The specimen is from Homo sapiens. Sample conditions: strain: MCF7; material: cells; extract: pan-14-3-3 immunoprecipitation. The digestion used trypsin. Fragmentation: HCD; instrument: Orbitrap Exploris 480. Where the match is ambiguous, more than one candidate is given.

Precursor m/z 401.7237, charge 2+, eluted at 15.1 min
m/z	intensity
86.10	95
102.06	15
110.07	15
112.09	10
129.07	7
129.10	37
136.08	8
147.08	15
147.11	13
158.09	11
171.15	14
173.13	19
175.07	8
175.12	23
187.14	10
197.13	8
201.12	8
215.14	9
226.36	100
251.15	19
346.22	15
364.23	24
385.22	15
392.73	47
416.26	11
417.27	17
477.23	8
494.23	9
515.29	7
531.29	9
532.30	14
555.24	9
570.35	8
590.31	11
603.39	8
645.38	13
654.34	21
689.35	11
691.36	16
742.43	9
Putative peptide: TVADLQR (prob. 75%) / VTADQLR (prob. 20%)
Another sequence also explains some of the peaks.
Neutral mass: 801.433 Da
Peak identities, taking the likeliest candidate: imm. L/I 86.10, y1 175.12, a2 173.13, y1-NH3 158.09, y3 416.26, imm. R-NH3 112.09, y4 531.29, b2 201.12